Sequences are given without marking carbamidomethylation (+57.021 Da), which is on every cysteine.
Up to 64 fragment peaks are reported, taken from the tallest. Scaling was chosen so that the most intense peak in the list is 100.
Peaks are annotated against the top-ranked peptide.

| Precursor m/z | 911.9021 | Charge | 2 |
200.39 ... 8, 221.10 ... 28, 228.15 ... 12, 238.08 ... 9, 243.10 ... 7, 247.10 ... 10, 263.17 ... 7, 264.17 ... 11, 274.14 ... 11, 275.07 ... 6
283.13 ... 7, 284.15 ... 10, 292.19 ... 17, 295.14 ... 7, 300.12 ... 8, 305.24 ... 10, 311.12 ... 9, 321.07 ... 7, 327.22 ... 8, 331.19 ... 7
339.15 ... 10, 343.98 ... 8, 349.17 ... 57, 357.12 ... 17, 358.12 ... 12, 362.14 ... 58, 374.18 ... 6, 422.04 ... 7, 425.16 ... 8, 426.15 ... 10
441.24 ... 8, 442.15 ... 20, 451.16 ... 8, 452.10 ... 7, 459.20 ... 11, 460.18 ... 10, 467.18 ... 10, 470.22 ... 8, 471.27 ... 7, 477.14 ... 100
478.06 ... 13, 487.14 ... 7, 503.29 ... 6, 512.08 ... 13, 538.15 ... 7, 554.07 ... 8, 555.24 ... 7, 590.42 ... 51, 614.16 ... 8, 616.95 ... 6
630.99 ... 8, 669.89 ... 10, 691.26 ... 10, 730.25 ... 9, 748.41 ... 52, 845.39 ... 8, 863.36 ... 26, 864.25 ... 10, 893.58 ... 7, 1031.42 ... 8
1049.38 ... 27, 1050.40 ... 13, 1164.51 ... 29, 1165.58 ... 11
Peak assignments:
221.10 → b2
305.24 → y3
321.07 → a3
331.19 → b3-H2O
349.17 → b3
362.14 → y4
459.20 → y5-H2O
477.14 → y5
478.06 → y5 M+1
512.08 → b4
590.42 → y6
691.26 → y7
730.25 → y8-H2O
748.41 → y8
845.39 → y9-H2O
863.36 → y9
864.25 → y9 M+1
1031.42 → y10-H2O
1049.38 → y10
1050.40 → y10 M+1
1164.51 → y11
1165.58 → y11 M+1
Hits:
1. GYQYFDWDGTIN[Deamidated]GGTK (confidence 0.99)
PTMs: deamidation on N12; Elemental formula: C83H111N19O28; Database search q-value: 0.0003; Protein match: Minor extracellular protease Vpr (vpr, P29141); Taxon: Bacillus subtilis; Measured neutral mass: 1821.790 Da

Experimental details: Material from Bacillus subtilis subsp. subtilis NCIB 3610 = ATCC 6051 = DSM 10 was analysed. Experimental condition: strain: NCIB 3610; material: pellicle biofilm cells; time: 32 h. The proteins underwent trypsin digestion. Precursor fragmentation: HCD. The fragment scans are low resolution (about ±0.5 m/z).